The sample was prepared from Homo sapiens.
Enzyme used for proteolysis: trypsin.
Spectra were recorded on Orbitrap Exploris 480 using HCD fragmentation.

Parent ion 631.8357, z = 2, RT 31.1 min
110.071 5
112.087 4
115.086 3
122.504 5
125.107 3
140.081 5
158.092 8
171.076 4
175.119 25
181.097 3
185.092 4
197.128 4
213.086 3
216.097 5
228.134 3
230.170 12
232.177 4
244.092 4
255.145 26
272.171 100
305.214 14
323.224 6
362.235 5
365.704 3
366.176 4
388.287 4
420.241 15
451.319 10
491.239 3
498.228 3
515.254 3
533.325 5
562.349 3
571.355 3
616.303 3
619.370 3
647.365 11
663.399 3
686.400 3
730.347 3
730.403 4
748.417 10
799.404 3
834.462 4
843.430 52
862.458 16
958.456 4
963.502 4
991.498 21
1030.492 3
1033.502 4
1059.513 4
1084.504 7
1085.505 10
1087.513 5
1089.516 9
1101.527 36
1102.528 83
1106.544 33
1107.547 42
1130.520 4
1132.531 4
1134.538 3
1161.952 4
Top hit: [TMTpro]-DLNTNEPR
Chance of being right: 99%
Explained intensity: 49%
Bonds covered: 7 of 7
Protein: Spectrin alpha chain, erythrocytic 1 (SPTA1, P02549)
Location: 1126-1133
Protein's organism: Homo sapiens
Order taken from the database: none
Annotation:
112.087  imm R-NH3
158.092  y1-NH3
175.119  y1
216.097  NT internal
228.134  LN internal
244.092  NE internal
255.145  y2-NH3
272.171  y2
305.214  whole tag
420.241  b1
498.228  y4-NH3
515.254  y4
533.325  b2
616.303  y5
619.370  a3
647.365  b3
730.347  y6
730.403  b4-H2O
748.417  b4
834.462  a5
843.430  y7
862.458  b5
963.502  a6
991.498  b6